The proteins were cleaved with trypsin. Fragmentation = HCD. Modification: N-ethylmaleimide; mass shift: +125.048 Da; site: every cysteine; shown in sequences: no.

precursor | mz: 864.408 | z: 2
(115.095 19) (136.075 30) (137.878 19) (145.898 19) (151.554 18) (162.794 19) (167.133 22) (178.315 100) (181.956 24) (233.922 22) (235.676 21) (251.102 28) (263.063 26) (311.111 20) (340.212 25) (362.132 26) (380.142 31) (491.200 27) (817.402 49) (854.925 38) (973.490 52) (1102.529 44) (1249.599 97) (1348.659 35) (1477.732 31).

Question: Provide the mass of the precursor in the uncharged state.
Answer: 1726.801 Da, obtained as 2 × (m/z − 1.00728).

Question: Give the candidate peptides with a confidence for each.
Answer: YSEVFEGVNIVNDDK - 99%

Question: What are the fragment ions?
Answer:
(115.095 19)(unassigned) (136.075 30)(immonium Y) (137.878 19)(unassigned) (145.898 19)(unassigned) (151.554 18)(unassigned) (162.794 19)(unassigned) (167.133 22)(unassigned) (178.315 100)(unassigned) (181.956 24)(unassigned) (233.922 22)(unassigned) (235.676 21)(unassigned) (251.102 28)(b(2)) (263.063 26)(unassigned) (311.111 20)(unassigned) (340.212 25)(unassigned) (362.132 26)(b(3)-18) (380.142 31)(b(3)) (491.200 27)(y(4)) (817.402 49)(y(7)) (854.925 38)(unassigned) (973.490 52)(y(9)) (1102.529 44)(y(10)) (1249.599 97)(y(11)) (1348.659 35)(y(12)) (1477.732 31)(y(13)).

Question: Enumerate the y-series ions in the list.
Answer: y4, y7, y9, y10, y11, y12 and y13.